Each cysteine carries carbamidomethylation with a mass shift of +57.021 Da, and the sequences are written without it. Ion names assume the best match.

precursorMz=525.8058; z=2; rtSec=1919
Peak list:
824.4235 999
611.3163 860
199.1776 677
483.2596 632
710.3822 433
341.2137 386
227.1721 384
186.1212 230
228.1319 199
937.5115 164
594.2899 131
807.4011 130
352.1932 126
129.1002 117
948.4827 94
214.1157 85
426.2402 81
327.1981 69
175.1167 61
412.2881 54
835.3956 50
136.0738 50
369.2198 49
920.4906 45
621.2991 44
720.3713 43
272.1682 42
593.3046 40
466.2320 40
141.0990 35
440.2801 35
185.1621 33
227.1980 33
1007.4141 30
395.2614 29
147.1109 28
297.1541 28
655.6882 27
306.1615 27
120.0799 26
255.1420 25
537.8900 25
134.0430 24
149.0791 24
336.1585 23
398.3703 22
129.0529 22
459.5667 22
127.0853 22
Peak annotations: y1 at 175.12, y2 at 272.17, y3 at 369.22, y4 at 426.24, y5 at 483.26, y6 at 611.32, y6²⁺ at 306.16, y7 at 710.38, y8 at 824.42, y9 at 937.51, b2 at 227.17, b3 at 341.21, b4 at 440.28, y2-NH3 at 255.14, y3-NH3 at 352.19, y5-NH3 at 466.23, y6-NH3 at 594.29, y8-NH3 at 807.40, y9-NH3 at 920.49, a2 at 199.18, a4 at 412.29, int NV-CO at 186.12, int NV at 214.12, int LN at 228.13, int LNV at 327.20
Possible identities:
* ILNVQGGPPR	0.99
Formula: C46H79N15O13
Theoretical neutral mass: 1049.5982 Da
Share of listed intensity explained: 87%
Bonds covered: 9 of 9
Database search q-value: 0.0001
Neutral mass: 1049.597 Da
Order taken from the database: none

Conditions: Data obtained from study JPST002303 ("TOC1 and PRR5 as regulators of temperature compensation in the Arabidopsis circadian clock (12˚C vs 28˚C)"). The biological material was derived from Arabidopsis thaliana. The digestion used trypsin. Instrument: Orbitrap Exploris 480; fragmentation: HCD.